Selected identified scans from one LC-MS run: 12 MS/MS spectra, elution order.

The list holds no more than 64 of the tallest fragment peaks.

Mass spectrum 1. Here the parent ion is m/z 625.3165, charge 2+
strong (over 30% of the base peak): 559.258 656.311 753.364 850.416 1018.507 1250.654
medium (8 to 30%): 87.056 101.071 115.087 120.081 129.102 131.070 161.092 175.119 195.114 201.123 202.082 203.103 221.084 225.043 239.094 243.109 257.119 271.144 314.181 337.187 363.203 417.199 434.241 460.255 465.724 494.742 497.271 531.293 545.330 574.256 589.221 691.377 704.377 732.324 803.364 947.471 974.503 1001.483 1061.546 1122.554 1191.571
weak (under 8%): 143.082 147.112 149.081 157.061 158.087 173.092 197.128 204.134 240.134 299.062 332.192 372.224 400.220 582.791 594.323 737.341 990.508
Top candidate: RNSSNPPPPAAAA, probability 99%
Precursor error: -2.1 ppm; Source protein: Uncharacterized protein (LOC112285952, A0A2K1K6D7); Order not shown by the fragments: R1-N5
Fragment assignments: b5 = 559.26; b6 = 656.31; b8 = 850.42; b10 = 1018.51; b7 = 753.36; internal-NS = 202.08; b9 = 947.47; b10-NH3 = 1001.48; y2 = 161.09; internal-PP = 195.11; internal-PPPPA = 460.26; b9-NH3++ = 465.72; y6 = 497.27; b8-NH3++ = 417.20; internal-PPPAA = 434.24; internal-PPPA = 363.20; Imm-N = 87.06; y8 = 691.38; internal-PPAA = 337.19; internal-PPPPAA = 531.29; y7 = 594.32; a10 = 990.51; y5 = 400.22; internal-PAA = 240.13; y2-H2O = 143.08

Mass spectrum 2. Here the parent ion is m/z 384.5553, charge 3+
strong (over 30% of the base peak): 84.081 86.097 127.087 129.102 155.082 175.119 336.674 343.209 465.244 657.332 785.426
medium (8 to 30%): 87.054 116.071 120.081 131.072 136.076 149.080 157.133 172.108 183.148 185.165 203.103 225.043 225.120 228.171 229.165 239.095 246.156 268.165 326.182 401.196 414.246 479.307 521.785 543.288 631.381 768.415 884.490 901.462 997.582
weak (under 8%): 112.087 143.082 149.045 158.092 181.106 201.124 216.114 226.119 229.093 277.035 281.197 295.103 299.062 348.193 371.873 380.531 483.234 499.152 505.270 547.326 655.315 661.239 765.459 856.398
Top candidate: GPIVKNEAPAR, probability 99%
Precursor error: -1.5 ppm; Order not shown by the fragments: G1-P2
Fragment assignments: y3 = 343.21; a2 = 127.09; Imm-L/I = 86.10; y1 = 175.12; y6 = 657.33; y7 = 785.43; b2 = 155.08; Imm-K-NH3 = 84.08; y4 = 414.25; y3++ = 172.11; y5 = 543.29; y3-NH3 = 326.18; y8 = 884.49; b3 = 268.17; y2 = 246.16; y9 = 997.58; internal-VK = 228.17; Imm-R-NH3 = 112.09; y1-NH3 = 158.09

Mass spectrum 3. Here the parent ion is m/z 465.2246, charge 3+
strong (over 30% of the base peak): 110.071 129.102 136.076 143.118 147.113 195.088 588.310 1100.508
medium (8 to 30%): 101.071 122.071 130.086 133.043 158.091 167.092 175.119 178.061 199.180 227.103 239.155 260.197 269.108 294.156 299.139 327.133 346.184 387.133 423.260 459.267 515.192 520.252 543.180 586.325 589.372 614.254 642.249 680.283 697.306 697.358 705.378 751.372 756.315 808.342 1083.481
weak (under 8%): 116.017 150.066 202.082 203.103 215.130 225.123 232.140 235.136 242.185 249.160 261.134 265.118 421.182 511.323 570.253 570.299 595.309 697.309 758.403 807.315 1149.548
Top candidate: VGHPEC[Carbamidomethyl]QYYLK, probability 99%
Precursor error: +1.7 ppm; Source protein: C3H1-type domain-containing protein (LOC112281296, A0A2K1KQG9); Order not shown by the fragments: V1-H3, P4-E5
Fragment assignments: Imm-Y = 136.08; internal-GH = 195.09; a2 = 129.10; Imm-H = 110.07; y1 = 147.11; y8 = 1100.51; y1-NH3 = 130.09; b3 = 294.16; internal-GH-CO = 167.09; y4 = 586.33; y2 = 260.20; y8-NH3 = 1083.48; y3 = 423.26; b5 = 520.25; Imm-C(cam) = 133.04; b7 = 808.34; internal-YY-CO = 299.14; internal-YY = 327.13; y5-NH3 = 697.36; internal-PEC[Carbamidomethyl] = 387.13; internal-PEC[Carbamidomethyl]Q = 515.19; Imm-Q = 101.07; b6 = 680.28; internal-PE = 227.10; internal-GHPE = 421.18; y2-H2O = 242.19

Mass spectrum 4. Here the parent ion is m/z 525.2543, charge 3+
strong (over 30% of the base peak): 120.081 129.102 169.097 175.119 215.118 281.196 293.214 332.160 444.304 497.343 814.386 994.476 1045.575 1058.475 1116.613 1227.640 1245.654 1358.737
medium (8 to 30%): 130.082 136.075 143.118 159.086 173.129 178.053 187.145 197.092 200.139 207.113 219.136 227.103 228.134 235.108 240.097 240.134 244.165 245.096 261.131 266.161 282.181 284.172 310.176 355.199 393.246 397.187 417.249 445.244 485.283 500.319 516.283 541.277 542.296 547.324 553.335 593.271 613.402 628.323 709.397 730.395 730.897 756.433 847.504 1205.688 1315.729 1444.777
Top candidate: APAYLPM[Oxidation]GEAC[Carbamidomethyl]IHK, probability 90%
Precursor error: -1.1 ppm; Source protein: S1 motif domain-containing protein (LOC112287674, A0A2K1K004); Order not shown by the fragments: A1-P2, Y4-L5, P6-M7, G8-E9, A10-I12, H13-K14
Fragment assignments: y1-H2O = 129.10; y9 = 1058.48; y7 = 814.39; y9-CH4SO = 994.48; b2 = 169.10; Imm-Y = 136.08; y2 = 284.17; y5 = 628.32; b5 = 516.28; b3 = 240.13; y2-H2O = 266.16

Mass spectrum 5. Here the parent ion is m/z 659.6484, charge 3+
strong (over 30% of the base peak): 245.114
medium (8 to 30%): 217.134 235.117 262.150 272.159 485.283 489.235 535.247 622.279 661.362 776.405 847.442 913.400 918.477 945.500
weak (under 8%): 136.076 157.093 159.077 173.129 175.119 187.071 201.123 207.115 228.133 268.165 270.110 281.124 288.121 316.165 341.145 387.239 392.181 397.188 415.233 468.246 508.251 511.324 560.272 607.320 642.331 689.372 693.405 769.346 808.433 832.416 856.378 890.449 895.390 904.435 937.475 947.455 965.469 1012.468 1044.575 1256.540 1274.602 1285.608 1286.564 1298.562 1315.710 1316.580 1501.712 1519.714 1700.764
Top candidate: GETAVPHSSVVGSFSSADSR, probability 99%
Precursor error: -0.1 ppm; Source protein: Thioredoxin domain-containing protein (LOC112275382, A0A2K1ILR2); Order not shown by the fragments: G1-E2, A4-V5, P6-H7, S8-V10, S16-D18
Fragment assignments: y2 = 262.15; y6 = 622.28; y9 = 913.40; internal-TAV = 272.16; y5 = 535.25; a2 = 159.08; internal-AVP = 268.17; y1 = 175.12; y7 = 769.35; y10 = 1012.47; y13 = 1285.61; a10 = 937.48; b2 = 187.07; y15 = 1519.71; b10 = 965.47; y8 = 856.38; b10-H2O = 947.46; internal-PHSSVV = 607.32; b3-H2O = 270.11; b4-H2O = 341.15; internal-PHSSV = 508.25; b3 = 288.12; y9-H2O = 895.39; y15-H2O = 1501.71

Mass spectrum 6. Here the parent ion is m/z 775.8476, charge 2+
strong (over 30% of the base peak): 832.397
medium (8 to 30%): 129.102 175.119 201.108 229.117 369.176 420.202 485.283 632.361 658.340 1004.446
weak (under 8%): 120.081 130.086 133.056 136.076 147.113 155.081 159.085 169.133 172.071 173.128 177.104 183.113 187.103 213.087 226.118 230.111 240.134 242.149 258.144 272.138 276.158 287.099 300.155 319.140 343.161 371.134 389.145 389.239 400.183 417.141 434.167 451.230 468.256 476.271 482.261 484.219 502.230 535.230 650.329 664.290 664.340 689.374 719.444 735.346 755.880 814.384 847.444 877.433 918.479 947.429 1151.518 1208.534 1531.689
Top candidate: IDNGFGDPSIDGGMR, probability 99%
Precursor error: -1.6 ppm; Source protein: Coatomer subunit delta (LOC112277023, A9RMY5); Order not shown by the fragments: I1-D2, S9-I10, G12-M14
Fragment assignments: y8 = 832.40; y10 = 1004.45; y4 = 420.20; y1 = 175.12; b2 = 229.12; Imm-F = 120.08; y5 = 535.23; y11 = 1151.52; internal-DNG = 287.10; y12 = 1208.53; internal-NGF = 319.14; y8-H2O = 814.38; y7 = 735.35; internal-NG = 172.07; y9 = 947.43; b4 = 400.18; internal-DP = 213.09; internal-DNGF = 434.17; b3 = 343.16

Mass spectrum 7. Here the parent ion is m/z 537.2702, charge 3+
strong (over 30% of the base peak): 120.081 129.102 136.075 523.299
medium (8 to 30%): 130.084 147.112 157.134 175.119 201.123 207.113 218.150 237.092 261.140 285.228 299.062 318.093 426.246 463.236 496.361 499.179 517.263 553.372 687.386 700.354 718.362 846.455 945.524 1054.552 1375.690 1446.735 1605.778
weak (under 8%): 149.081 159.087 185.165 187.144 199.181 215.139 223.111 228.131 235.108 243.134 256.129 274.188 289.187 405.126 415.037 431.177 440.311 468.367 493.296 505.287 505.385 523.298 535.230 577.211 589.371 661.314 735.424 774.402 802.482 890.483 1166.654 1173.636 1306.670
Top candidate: YASDDLVKEELEAK, probability 99%
Precursor error: +0.3 ppm; Source protein: Uncharacterized protein (LOC112290105, A9T3A6); Order not shown by the fragments: S3-D4, D5-L6, E9-E12
Fragment assignments: Imm-Y = 136.08; y1-H2O = 129.10; a2 = 207.11; y1 = 147.11; y7 = 846.46; y1-NH3 = 130.08; y2 = 218.15; y12 = 1375.69; internal-SDD = 318.09; y6 = 718.36; y8 = 945.52; y13 = 1446.74; y6-H2O = 700.35; y2-NH3 = 201.12; b2 = 235.11; y10 = 1173.64; internal-SDDL = 431.18

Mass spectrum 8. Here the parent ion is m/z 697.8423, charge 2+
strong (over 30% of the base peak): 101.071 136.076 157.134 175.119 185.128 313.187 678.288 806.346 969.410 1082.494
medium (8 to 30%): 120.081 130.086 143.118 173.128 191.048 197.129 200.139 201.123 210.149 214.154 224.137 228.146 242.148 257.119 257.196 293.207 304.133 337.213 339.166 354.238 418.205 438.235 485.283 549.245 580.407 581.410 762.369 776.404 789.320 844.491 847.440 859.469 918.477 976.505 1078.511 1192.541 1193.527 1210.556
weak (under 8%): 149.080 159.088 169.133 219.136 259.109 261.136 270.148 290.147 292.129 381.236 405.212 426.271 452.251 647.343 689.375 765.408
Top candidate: ALQLYQEMQDR, probability 99%
Precursor error: +2.9 ppm; Source protein: PROP1-like PPR domain-containing protein (LOC112290796, A0A2K1JM95); Order not shown by the fragments: A1-L2
Fragment assignments: y7 = 969.41; Imm-Q = 101.07; y8 = 1082.49; b3 = 313.19; y6 = 806.35; a2 = 157.13; y1 = 175.12; Imm-Y = 136.08; y5 = 678.29; b2 = 185.13; y4 = 549.25; internal-LQ = 242.15; y9-H2O = 1192.54; internal-LQ-CO = 214.15; y6-NH3 = 789.32; y9 = 1210.56; y3 = 418.21; y9-NH3 = 1193.53; internal-YQ = 292.13; b4 = 426.27; y2 = 290.15; internal-QLY = 405.21

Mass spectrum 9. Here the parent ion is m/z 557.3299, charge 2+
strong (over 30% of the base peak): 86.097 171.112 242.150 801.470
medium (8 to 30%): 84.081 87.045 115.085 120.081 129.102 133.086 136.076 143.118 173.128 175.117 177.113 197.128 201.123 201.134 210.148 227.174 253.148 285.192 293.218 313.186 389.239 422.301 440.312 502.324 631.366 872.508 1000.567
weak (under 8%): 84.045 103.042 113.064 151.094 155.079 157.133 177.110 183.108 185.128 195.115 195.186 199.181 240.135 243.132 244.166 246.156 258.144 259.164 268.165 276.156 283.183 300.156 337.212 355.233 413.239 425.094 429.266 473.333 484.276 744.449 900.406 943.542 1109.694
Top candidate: LGAAGIELLEK, probability 99%
Precursor error: +1.0 ppm; Order not shown by the fragments: E10-K11
Fragment assignments: Imm-L/I = 86.10; b2 = 171.11; b3 = 242.15; y7 = 801.47; y8 = 872.51; a2 = 143.12; y10 = 1000.57; y1-H2O = 129.10; y4 = 502.32; Imm-K-NH3 = 84.08; y5 = 631.37; b4 = 313.19; internal-LL = 227.17; y3 = 389.24; a4 = 285.19; y9 = 943.54; y2-H2O = 258.14; internal-GIEL = 413.24; internal-GIE = 300.16; Imm-E-H2O = 84.05; y2 = 276.16; y6 = 744.45; internal-IE = 243.13; internal-LL-CO = 199.18

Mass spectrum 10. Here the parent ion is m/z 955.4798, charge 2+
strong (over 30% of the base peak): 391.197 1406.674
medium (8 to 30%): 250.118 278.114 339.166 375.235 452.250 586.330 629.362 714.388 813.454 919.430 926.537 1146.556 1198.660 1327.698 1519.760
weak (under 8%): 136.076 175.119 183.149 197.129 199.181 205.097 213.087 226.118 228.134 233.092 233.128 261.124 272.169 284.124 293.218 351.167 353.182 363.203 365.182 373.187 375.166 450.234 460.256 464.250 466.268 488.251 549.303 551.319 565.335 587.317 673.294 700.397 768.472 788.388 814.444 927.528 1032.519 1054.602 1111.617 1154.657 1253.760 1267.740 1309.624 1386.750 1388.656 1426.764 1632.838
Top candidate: NYILPYNIMSNPDLSR, probability 99%
Precursor error: +2.4 ppm; Source protein: Large ribosomal subunit protein uL4 C-terminal domain-containing protein (LOC112276035, A9RHY0); Order not shown by the fragments: N1-Y2, S10-N11, P12-D13, L14-S15
Fragment assignments: y12 = 1406.67; b3 = 391.20; b2 = 278.11; a2 = 250.12; y13 = 1519.76; y8 = 919.43; y3 = 375.24; y10 = 1146.56; Imm-Y = 136.08; y1 = 175.12; y7 = 788.39; internal-PYN = 375.17; b3-H2O = 373.19; internal-LPYN = 488.25; internal-NI = 228.13; y11 = 1309.62; y9 = 1032.52; y12-H2O = 1388.66; internal-PY-CO = 233.13; y14 = 1632.84; y5 = 587.32; internal-PY = 261.12; a3 = 363.20; internal-PD = 213.09

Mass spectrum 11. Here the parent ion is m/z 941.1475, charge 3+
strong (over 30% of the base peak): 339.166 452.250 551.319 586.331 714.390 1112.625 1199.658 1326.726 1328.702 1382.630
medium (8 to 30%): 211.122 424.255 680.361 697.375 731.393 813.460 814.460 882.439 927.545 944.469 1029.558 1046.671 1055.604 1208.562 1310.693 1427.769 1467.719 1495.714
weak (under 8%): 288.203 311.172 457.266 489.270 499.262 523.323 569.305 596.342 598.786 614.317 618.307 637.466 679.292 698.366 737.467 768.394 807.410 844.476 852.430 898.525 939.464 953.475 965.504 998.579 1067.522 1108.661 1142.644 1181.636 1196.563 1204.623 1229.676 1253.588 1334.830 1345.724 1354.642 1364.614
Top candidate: SSPARPQQSQEGEIPSLGQILENVEK, probability 99%
Precursor error: -1.7 ppm; Source protein: Translation initiation factor IF-2, chloroplastic (LOC112289389, A0A2K1L9I7); Order not shown by the fragments: S1-R5, P6-Q8, G18-Q19, N23-K26
Fragment assignments: y12 = 1326.73; b13 = 1382.63; b14 = 1495.71; y9 = 1029.56; y6 = 731.39; a14 = 1467.72; b5 = 499.26; b10 = 1067.52; y10 = 1142.64; y11 = 1229.68; a13 = 1354.64; b13-H2O = 1364.61; b8 = 852.43; b12 = 1253.59; y7 = 844.48; y4 = 489.27; b9 = 939.46; b11 = 1196.56; internal-PSLGQI = 596.34; b11++ = 598.79; y5 = 618.31

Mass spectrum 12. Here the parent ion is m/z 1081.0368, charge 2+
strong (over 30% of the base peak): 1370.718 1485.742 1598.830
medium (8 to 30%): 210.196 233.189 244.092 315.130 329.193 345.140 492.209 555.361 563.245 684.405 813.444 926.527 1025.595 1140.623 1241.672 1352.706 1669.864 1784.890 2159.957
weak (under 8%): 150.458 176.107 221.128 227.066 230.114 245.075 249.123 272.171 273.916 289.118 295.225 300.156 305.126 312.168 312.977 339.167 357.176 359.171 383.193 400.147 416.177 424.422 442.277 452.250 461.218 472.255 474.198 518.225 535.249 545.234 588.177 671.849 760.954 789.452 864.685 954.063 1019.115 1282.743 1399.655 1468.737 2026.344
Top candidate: FTQDAIDETDVLEEILGPR, probability 99%
Precursor error: +0.2 ppm; Source protein: Uncharacterized protein (LOC112285558, A0A7I4BVT2); Order not shown by the fragments: F1-T2, P18-R19
Fragment assignments: y13 = 1485.74; y14 = 1598.83; y12 = 1370.72; y11 = 1241.67; y10 = 1140.62; y8 = 926.53; y9 = 1025.60; y16 = 1784.89; y7 = 813.44; y15 = 1669.86; y3 = 329.19; y12-H2O = 1352.71; internal-TQD = 345.14; internal-QDA = 315.13; y5 = 555.36; y6 = 684.41; b5 = 563.25; internal-QD = 244.09; b4 = 492.21; y4 = 442.28; b2 = 249.12; a2 = 221.13; internal-TQDA = 416.18; internal-DAI = 300.16; internal-TQ = 230.11; b5-H2O = 545.23; b3-H2O = 359.17; y2 = 272.17; b4-H2O = 474.20; y3-NH3 = 312.17; a5 = 535.25; internal-DE = 245.08; internal-DE-H2O = 227.07

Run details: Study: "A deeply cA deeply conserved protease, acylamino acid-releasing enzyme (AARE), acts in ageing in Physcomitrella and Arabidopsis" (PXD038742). Sample conditions: organism: Physcomitrella patens. Proteolysis was carried out with trypsin. What were the spectra measured on? Q Exactive.